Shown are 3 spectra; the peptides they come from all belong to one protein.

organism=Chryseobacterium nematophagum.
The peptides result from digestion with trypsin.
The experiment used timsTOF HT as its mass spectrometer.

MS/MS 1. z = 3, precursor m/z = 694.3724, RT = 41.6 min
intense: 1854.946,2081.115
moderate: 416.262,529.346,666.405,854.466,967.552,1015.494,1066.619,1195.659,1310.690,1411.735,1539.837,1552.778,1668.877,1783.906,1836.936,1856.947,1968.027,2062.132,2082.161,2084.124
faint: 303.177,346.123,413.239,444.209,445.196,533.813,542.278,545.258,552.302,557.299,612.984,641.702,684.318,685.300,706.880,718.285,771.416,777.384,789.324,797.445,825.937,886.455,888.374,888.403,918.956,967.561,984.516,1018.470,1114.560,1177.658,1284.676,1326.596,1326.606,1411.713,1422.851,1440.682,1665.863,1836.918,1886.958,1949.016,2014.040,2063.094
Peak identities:
* 303.177 = y3
* 416.262 = y4
* 529.346 = y5
* 666.405 = y6
* 797.445 = y7
* 854.466 = y8
* 967.552 = y9
* 1066.619 = y10
* 533.813 = y10^2
* 1195.659 = y11
* 1310.690 = y12
* 1411.735 = y13
* 1539.837 = y14
* 1668.877 = y15
* 1783.906 = y16
* 1854.946 = y17
* 1968.027 = y18
* 984.516 = y18^2
* 413.239 = b4
* 542.278 = b5
* 886.455 = b8
* 1015.494 = b9
* 1114.560 = b10
* 1284.676 = b12
* 1552.778 = b14
* 1665.863 = b15
* 1177.658 = y11-18
* 825.937 = y15-18^2
* 1836.936 = y17-18
* 2081.115 = precursor
* 346.123 = int(TDE)
* 444.209 = int(ADEK)
* 445.196 = int(TDEV)
Assignment: IIADEKTDEVLGMHIIGAR - 99%

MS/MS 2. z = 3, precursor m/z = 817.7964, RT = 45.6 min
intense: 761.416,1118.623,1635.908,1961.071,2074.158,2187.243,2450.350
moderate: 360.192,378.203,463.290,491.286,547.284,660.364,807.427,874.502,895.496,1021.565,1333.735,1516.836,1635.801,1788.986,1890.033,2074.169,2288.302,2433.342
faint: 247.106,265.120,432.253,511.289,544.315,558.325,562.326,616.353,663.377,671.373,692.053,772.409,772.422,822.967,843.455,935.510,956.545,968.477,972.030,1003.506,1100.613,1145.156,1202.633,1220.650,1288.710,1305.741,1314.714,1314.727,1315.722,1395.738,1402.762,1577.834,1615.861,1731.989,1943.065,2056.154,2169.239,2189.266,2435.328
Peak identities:
* 432.253 = y3
* 547.284 = y4
* 660.364 = y5
* 761.416 = y6
* 874.502 = y7
* 1021.565 = y8
* 511.289 = y8^2
* 1118.623 = y9
* 616.353 = y10^2
* 1516.836 = y13
* 822.967 = y14^2
* 1788.986 = y16
* 1890.033 = y17
* 1961.071 = y18
* 2074.158 = y19
* 692.053 = y19^3
* 2187.243 = y20
* 2288.302 = y21
* 265.120 = b2
* 378.203 = b3
* 491.286 = b4
* 562.326 = b5
* 663.377 = b6
* 807.427 = b8
* 935.510 = b9
* 1220.650 = b12
* 1333.735 = b13
* 1100.613 = y9-18
* 1314.727 = y11-18
* 1402.762 = y12-17
* 1943.065 = y18-18
* 972.030 = y18-18^2
* 2056.154 = y19-18
* 2169.239 = y20-18
* 247.106 = b2-18
* 360.192 = b3-18
* 544.315 = b5-18
* 1202.633 = b12-18
* 1315.722 = b13-18
* 463.290 = a4
* 1305.741 = a13
Assignment: YTIIATGSKPSTLPFITLDKER - 99%

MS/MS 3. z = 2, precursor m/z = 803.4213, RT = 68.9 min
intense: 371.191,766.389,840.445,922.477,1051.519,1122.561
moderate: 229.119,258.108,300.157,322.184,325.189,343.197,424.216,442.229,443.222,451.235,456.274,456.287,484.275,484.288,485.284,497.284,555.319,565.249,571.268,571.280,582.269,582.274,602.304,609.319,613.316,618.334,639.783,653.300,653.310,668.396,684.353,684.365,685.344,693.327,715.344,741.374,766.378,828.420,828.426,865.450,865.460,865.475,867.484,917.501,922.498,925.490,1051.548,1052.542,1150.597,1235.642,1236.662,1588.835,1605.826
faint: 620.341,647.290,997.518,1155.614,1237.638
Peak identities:
* 322.184 = y2
* 451.235 = y3
* 582.269 = y4
* 653.310 = y5
* 766.389 = y6
* 865.460 = y7
* 922.477 = y8
* 1051.519 = y9
* 1122.561 = y10
* 1235.642 = y11
* 618.334 = y11^2
* 258.108 = b3
* 371.191 = b4
* 484.275 = b5
* 555.319 = b6
* 684.353 = b7
* 741.374 = b8
* 840.445 = b9
* 1155.614 = b12
* 565.249 = y4-17
* 609.319 = y11-18^2
* 343.197 = a4
* 1605.826 = precursor
* 229.119 = int(DL)
* 300.157 = int(ADL)
Assignment: AADLIAEGVIAMEFR - 99%

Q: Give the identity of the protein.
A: Dihydrolipoyl dehydrogenase (lpdA, A0A3M7TIV1).

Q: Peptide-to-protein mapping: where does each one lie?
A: YTIIATGSKPSTLPFITLDKER (139-160), IIADEKTDEVLGMHIIGAR (399-417), AADLIAEGVIAMEFR (418-432).

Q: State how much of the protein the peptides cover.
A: Together they cover 56 out of 467 residues (12%).